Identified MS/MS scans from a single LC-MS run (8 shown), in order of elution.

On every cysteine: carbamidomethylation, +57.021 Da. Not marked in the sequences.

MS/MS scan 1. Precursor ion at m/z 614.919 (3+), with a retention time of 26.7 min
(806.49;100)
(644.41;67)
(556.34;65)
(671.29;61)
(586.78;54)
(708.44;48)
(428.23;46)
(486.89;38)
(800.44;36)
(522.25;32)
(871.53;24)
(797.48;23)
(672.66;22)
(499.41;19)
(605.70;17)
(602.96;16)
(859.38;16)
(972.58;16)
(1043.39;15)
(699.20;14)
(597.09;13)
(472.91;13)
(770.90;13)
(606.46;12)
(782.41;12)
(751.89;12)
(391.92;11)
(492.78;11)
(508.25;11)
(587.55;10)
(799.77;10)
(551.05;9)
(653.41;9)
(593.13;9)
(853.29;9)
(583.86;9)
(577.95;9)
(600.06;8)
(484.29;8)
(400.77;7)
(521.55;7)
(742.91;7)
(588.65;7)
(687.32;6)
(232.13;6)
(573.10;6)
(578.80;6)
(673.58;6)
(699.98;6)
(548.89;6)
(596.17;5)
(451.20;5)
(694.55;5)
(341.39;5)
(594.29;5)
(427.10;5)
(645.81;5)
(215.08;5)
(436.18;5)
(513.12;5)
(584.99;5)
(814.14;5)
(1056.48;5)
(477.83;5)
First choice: ACACAHGMLAEDGASCR[+6.0201] [0.99]
Modified residues: a heavy SILAC label on R17 | Source protein: Prolow-density lipoprotein receptor-related protein 1 (Lrp1, Q91ZX7) | Taxon: Mus musculus | Order taken from the database: A1-C2, C4-M8, E11-D12, C16-R17
Explained peaks:
- 341.39: y2
- 428.23: y3
- 499.41: y4
- 556.34: y5
- 800.44: y7
- 400.77: y7 2+
- 871.53: y8
- 436.18: y8 2+
- 492.78: y9 2+
- 770.90: y14 2+
- 806.49: y15 2+
- 232.13: b2
- 859.38: b8
- 972.58: b9
- 486.89: b9 2+
- 1043.39: b10
- 522.25: b10 2+
- 644.41: b12 2+
- 672.66: b13 2+
- 708.44: b14 2+
- 751.89: b15 2+
- 782.41: y7-H2O
- 797.48: y15-H2O 2+
- 477.83: b9-H2O 2+
- 742.91: b15-H2O 2+
- 577.95: b11-H2O 2+ or y11-H2O 2+
- 586.78: b11 2+ or y11 2+
- 653.41: y6-H2O or b6-H2O
- 671.29: y6 or b6

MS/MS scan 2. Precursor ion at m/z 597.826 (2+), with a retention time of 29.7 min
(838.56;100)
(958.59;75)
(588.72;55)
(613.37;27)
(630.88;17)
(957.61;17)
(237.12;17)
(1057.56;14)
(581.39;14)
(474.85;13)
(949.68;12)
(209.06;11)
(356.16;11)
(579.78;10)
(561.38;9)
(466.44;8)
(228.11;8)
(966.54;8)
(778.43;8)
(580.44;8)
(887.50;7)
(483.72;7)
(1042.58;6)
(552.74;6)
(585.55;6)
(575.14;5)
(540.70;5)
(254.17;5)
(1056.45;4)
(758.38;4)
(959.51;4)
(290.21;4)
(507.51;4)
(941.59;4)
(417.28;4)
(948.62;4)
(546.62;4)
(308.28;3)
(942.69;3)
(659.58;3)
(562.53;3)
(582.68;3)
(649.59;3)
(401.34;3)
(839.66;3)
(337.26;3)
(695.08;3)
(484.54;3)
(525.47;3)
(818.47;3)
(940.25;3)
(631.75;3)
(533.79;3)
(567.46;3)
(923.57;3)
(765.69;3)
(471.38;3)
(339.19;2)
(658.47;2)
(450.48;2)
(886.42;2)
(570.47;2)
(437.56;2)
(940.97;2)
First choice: HVAEVLEYTK[+6.0201] [0.99]
Modified residues: a heavy SILAC label on K10 | Source protein: Eukaryotic translation initiation factor 2 subunit 1 (Eif2s1, Q6ZWX6) | Taxon: Mus musculus | Order taken from the database: V5-E7
Explained peaks:
- 254.17: y2
- 417.28: y3
- 758.38: y6
- 887.50: y7
- 958.59: y8
- 1057.56: y9
- 237.12: b2
- 308.28: b3
- 778.43: b7
- 1042.58: b9
- 290.21: b3-H2O
- 923.57: b8-H2O
- 209.06: a2
- 588.72: p-H2O 2+
- 959.51: y8 isotope

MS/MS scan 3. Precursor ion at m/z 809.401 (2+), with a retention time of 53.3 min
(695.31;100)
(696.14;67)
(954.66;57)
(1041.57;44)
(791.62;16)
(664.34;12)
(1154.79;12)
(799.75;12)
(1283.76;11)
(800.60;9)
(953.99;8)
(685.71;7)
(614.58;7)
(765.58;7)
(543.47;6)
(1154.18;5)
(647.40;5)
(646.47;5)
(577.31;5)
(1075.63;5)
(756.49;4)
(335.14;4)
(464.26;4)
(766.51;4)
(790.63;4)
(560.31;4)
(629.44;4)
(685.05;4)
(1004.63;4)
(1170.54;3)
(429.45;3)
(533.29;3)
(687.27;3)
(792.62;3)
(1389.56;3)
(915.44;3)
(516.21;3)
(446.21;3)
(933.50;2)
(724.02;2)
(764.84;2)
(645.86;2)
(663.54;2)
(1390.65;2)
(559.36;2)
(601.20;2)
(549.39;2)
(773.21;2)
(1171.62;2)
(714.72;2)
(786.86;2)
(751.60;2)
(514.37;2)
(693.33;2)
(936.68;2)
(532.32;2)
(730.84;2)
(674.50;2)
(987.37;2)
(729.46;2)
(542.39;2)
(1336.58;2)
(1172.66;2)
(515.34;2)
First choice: NGYELSPTAAANFTR[+6.0201] [0.99]
Modified residues: a heavy SILAC label on R15 | Source protein: Proteasome subunit beta type-2 (Psmb2, Q9R1P3) | Taxon: Mus musculus | Order taken from the database: N1-G2, P7-T8, N12-R15
Explained peaks:
- 543.47: y4
- 614.58: y5
- 756.49: y7
- 954.66: y9
- 1041.57: y10
- 1154.79: y11
- 1283.76: y12
- 724.02: y13 2+
- 335.14: b3
- 464.26: b4
- 577.31: b5
- 664.34: b6
- 933.50: b9
- 1004.63: b10
- 1075.63: b11
- 446.21: b4-H2O
- 560.31: b5-NH3
- 646.47: b6-H2O
- 647.40: b6-NH3
- 915.44: b9-H2O

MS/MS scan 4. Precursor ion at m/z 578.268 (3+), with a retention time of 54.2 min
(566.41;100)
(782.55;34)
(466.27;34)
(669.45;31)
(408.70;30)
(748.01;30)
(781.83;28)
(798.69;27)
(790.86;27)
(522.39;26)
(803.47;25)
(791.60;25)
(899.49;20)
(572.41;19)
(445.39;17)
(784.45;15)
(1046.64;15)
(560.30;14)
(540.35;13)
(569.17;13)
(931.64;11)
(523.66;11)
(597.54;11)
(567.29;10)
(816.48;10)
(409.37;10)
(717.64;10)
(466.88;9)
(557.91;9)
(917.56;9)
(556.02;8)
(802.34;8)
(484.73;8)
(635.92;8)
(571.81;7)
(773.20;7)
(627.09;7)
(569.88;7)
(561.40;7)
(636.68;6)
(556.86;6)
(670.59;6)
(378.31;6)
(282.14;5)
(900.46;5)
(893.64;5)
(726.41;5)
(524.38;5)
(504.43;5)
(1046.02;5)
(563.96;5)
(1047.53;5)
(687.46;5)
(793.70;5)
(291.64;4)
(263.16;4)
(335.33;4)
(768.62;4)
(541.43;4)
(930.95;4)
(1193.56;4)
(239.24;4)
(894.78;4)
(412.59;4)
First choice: HTTSIFDDFSHYEK[+6.0201] [0.99]
Modified residues: a heavy SILAC label on K14 | Order taken from the database: T3-I5, S10-H11
Explained peaks:
- 445.39: y3
- 669.45: y5
- 816.48: y6
- 408.70: y6 2+
- 931.64: y7
- 466.27: y7 2+
- 1046.64: y8
- 1193.56: y9
- 597.54: y9 2+
- 748.01: y12 2+
- 798.69: y13 2+
- 239.24: b2
- 540.35: b5
- 687.46: b6
- 802.34: b7
- 917.56: b8
- 726.41: b12 2+
- 790.86: b13 2+
- 522.39: b5-H2O
- 784.45: b7-H2O
- 899.49: b8-H2O
- 635.92: b11-H2O 2+
- 717.64: b12-H2O 2+
- 523.66: y8 2+ or b9-H2O 2+
- 572.41: p-H2O 3+
- 541.43: b5 isotope
- 670.59: y5 isotope
- 900.46: b8-H2O isotope
- 1047.53: y8 isotope

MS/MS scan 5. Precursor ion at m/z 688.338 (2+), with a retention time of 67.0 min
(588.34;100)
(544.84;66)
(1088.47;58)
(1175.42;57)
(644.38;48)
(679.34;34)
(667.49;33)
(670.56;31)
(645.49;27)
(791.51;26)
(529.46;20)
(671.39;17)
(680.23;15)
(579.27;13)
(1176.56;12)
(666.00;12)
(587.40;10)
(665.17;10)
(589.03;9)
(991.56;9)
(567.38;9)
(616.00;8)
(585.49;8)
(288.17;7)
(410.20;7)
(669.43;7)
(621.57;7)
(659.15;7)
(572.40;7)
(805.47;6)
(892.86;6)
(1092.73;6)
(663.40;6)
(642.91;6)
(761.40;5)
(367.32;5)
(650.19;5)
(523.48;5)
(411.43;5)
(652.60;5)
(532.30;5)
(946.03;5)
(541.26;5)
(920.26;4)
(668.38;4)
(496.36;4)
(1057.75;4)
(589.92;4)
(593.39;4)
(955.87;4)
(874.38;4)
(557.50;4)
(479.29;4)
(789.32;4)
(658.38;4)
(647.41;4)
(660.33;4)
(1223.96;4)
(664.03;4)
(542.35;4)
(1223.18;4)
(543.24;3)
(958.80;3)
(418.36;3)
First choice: SISPSIFGGMDMK[+6.0201] [0.99]
Modified residues: a heavy SILAC label on K13 | Source protein: DNA replication licensing factor MCM5 (Mcm5, P49718) | Taxon: Mus musculus | Order taken from the database: S1-I2, S5-I6, G9-D11, M12-K13
Explained peaks:
- 587.40: y5
- 644.38: y6
- 791.51: y7
- 991.56: y9
- 496.36: y9 2+
- 1088.47: y10
- 544.84: y10 2+
- 1175.42: y11
- 588.34: y11 2+
- 288.17: b3
- 585.49: b6
- 789.32: b8
- 1092.73: b11
- 579.27: y11-H2O 2+
- 367.32: b4-H2O
- 567.38: b6-H2O
- 679.34: p-H2O 2+
- 1176.56: y11 isotope

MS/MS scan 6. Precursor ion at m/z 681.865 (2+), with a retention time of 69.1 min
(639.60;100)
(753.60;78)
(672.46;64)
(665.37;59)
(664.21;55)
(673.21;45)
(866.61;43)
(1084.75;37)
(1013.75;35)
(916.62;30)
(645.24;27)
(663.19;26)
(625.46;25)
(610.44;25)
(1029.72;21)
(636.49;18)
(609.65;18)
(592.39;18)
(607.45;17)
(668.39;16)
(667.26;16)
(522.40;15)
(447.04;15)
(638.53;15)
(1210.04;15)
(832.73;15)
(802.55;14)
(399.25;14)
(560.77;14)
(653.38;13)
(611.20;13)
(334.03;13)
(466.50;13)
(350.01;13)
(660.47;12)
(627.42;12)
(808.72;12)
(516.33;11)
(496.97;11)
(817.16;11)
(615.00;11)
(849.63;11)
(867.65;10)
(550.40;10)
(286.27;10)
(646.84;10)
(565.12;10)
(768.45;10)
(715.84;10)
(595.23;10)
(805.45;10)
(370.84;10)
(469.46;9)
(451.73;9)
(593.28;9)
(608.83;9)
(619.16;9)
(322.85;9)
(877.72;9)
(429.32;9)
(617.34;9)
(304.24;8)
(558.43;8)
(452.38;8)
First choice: YDAFLASESLIK[+6.0201] [0.99]
Modified residues: a heavy SILAC label on K12 | Source protein: Large ribosomal subunit protein uL1 (Rpl10a, P53026) | Taxon: Mus musculus | Order taken from the database: Y1-D2, A6-S7, S9-K12
Explained peaks:
- 466.50: y4
- 753.60: y7
- 866.61: y8
- 1013.75: y9
- 1084.75: y10
- 610.44: b5
- 768.45: b7
- 849.63: y8-NH3
- 592.39: b5-H2O
- 672.46: p-H2O 2+
- 867.65: y8 isotope

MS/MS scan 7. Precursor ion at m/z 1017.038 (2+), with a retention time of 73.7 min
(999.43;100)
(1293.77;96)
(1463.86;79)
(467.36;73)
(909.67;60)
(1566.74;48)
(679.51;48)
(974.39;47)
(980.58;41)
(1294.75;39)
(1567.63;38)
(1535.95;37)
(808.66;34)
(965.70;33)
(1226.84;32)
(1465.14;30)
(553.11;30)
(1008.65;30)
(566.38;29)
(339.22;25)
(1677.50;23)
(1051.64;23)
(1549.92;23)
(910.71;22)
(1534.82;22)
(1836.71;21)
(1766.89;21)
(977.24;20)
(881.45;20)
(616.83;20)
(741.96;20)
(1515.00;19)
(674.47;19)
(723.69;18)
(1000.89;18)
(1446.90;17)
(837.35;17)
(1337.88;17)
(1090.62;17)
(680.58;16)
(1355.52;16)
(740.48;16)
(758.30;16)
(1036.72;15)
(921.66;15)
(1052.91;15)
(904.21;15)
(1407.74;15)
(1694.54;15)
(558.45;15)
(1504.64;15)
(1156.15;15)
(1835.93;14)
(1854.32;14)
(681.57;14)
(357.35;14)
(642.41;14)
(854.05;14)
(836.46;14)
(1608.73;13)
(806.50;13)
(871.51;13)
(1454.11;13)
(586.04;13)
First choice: LNEAAAGLNQAATELVQASR[+6.0201] [0.99]
Modified residues: a heavy SILAC label on R20 | Source protein: Talin-1 (Tln1, P26039) | Taxon: Mus musculus | Order taken from the database: L1-E3, G7-L8, N9-Q10, Q17-R20
Explained peaks:
- 467.36: y4
- 566.38: y5
- 679.51: y6
- 808.66: y7
- 909.67: y8
- 980.58: y9
- 1051.64: y10
- 1293.77: y12
- 1463.86: y14
- 1534.82: y15
- 357.35: b3
- 740.48: b8
- 1566.74: b16
- 1446.90: y14-NH3
- 836.46: b9-H2O
- 837.35: b9-NH3
- 1549.92: b16-NH3
- 1835.93: b19-NH3
- 339.22: y3 or b3-H2O
- 680.58: y6 isotope
- 910.71: y8 isotope
- 1294.75: y12 isotope
- 1567.63: b16 isotope

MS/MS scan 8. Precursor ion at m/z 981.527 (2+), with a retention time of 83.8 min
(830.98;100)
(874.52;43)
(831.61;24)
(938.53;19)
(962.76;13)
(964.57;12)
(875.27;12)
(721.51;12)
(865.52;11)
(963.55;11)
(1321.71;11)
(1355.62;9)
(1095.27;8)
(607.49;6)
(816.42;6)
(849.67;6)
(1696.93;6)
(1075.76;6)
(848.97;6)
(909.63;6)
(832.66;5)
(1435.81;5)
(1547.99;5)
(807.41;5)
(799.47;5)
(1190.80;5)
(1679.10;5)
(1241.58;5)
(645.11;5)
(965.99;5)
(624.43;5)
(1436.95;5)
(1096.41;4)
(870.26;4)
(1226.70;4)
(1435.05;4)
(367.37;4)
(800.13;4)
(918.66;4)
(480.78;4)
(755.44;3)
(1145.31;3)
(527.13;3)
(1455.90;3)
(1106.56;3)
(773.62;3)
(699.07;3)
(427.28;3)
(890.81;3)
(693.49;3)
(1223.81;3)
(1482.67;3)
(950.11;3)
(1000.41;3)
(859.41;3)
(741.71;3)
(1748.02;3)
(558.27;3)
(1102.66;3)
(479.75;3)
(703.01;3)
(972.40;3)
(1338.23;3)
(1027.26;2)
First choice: TISPQNMDILQNPLMIK[+6.0201] [0.99]
Modified residues: a heavy SILAC label on K17 | Source protein: Alpha-N-acetylgalactosaminidase (Naga, Q9QWR8) | Taxon: Mus musculus | Order taken from the database: T1-I2, P4-N6, P13-M15, I16-K17
Explained peaks:
- 607.49: y5
- 721.51: y6
- 849.67: y7
- 962.76: y8
- 1075.76: y9
- 1190.80: y10
- 1321.71: y11
- 830.98: y14 2+
- 1748.02: y15
- 874.52: y15 2+
- 1000.41: b9
- 1241.58: b11
- 1355.62: b12
- 1696.93: b15
- 831.61: y7-H2O
- 865.52: y15-H2O 2+
- 624.43: b6-NH3
- 755.44: b7-NH3
- 1223.81: b11-H2O
- 1547.99: b14-H2O

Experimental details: Derived from Mus musculus. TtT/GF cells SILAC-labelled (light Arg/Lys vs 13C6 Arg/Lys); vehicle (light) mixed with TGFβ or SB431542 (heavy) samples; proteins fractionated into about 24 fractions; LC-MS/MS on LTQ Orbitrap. The sample: strain: TtT/GF; material: cultured cells; silac mix: vehicle (light) and SB431542 TGFβ receptor I inhibitor (heavy); fraction: fraction 8. Protein digestion was performed with trypsin. Data were collected on LTQ Orbitrap. Low-resolution MS/MS; allow 0.5 m/z on fragment masses.